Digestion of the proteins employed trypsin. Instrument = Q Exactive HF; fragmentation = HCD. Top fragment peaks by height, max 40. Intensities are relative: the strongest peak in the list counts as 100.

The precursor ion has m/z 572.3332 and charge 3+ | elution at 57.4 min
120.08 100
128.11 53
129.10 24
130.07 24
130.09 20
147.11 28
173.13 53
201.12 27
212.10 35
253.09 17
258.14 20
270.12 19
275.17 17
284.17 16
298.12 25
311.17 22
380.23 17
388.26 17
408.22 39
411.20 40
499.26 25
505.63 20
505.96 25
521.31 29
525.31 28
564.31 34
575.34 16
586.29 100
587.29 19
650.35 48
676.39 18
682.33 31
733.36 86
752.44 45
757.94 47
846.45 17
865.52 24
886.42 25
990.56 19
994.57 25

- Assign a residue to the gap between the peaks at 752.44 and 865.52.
  The gap is 113.08, which matches leucine or isoleucine (L/I), residue mass 113.08.

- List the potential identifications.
  VTPPNVIELGGIHIQK
Est. probability: 0.99
Alternative assignments: nothing close

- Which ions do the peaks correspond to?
  173.13 (a2), 650.35 (int. PPNVIE), 757.94 (y14++), 752.44 (y7), 408.22 (int. PPNV), 521.31 (int. PPNVI), 147.11 (y1), 525.31 (y4), 201.12 (b2), 994.57 (y9), 505.96 (y14+++ 13C), 865.52 (y8), 129.10 (y1-H2O), 311.17 (int. PNV), 130.09 (y1-NH3), 505.63 (y14+++), 258.14 (y2-NH3), 275.17 (y2), 388.26 (y3)